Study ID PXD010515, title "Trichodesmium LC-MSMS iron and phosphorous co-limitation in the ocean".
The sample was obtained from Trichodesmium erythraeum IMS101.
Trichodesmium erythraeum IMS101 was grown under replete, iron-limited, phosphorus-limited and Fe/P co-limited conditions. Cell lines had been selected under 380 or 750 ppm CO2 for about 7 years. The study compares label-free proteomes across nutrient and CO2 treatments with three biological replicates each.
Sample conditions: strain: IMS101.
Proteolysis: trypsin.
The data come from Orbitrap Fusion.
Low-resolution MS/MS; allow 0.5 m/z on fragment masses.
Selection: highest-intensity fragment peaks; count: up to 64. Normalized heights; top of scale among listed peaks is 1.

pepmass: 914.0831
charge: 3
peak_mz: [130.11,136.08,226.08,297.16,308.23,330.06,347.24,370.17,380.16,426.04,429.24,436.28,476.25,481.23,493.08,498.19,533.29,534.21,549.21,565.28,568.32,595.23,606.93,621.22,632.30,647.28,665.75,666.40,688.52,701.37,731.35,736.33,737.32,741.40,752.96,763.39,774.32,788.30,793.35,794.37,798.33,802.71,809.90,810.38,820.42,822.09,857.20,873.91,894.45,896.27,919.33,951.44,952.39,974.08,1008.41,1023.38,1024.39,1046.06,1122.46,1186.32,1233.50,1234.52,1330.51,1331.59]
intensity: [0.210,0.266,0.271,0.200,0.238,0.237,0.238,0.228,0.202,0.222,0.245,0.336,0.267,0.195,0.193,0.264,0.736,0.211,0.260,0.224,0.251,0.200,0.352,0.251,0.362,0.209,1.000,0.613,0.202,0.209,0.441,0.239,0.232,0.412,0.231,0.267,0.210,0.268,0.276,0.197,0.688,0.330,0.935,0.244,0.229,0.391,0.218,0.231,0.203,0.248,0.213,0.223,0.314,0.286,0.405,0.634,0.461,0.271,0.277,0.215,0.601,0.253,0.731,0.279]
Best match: GYGGVDC[Carbamidomethyl]VEAGGPPAGAGC[Carbamidomethyl]GGYVVGETVK
Match confidence: fairly high
Mass error: +0.2 ppm
Bond coverage: 10 of 28
Protein's organism: Trichodesmium erythraeum
Order taken from the database: G1-D6, C7-A10, P13-G20, T27-K29
Fragment assignments: 130.11 y1-NH3, 136.08 imm. Y, 347.24 y3, 476.25 y4, 533.29 y5, 534.21 y5 isotope, 549.21 b6, 632.30 y6, 731.35 y7, 809.90 y17++, 894.45 y8, 919.33 b9-H2O, 951.44 y9, 1008.41 b10, 1046.06 b23-H2O++, 1122.46 b12